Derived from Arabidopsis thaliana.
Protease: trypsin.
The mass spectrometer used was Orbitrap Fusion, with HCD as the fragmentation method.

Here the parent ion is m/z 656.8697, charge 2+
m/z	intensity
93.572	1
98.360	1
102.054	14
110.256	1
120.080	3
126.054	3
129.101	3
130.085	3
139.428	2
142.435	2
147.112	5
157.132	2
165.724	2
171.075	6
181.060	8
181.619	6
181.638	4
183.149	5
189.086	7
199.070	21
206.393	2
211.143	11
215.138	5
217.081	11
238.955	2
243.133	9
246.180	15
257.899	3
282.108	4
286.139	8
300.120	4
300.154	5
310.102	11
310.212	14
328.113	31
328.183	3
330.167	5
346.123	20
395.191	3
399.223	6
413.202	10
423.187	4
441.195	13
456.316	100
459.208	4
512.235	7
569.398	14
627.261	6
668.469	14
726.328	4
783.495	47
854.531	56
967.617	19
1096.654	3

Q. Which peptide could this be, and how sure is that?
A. ESELADVIPIVK
Match probability: 0.99

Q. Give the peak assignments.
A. 147.112 y1; 246.180 y2; 456.316 y4; 569.398 y5; 668.469 y6; 783.495 y7; 854.531 y8; 967.617 y9; 1096.654 y10; 217.081 b2; 346.123 b3; 459.208 b4; 129.101 y1-H2O; 130.085 y1-NH3; 199.070 b2-H2O; 328.113 b3-H2O; 441.195 b4-H2O; 512.235 b5-H2O; 627.261 b6-H2O; 726.328 b7-H2O; 102.054 a1; 189.086 a2; 183.149 int. IP-CO; 211.143 int. IP; 215.138 int. EL-CO; 243.133 int. EL; 286.139 int. ADV; 300.154 int. LAD; 310.212 int. VIP; 328.183 int. DVI; 330.167 int. SEL; 399.223 int. LADV

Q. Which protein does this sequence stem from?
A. Eukaryotic translation initiation factor 6-2 (EIF6-2, Q9M060), residues 39 to 50.

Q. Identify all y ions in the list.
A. y1, y2, y4, y5, y6, y7, y8, y9 and y10.

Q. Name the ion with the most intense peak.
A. m/z: 456.316 | Ion: y4 | Description: the last 4 residues (PIVK), charge 1+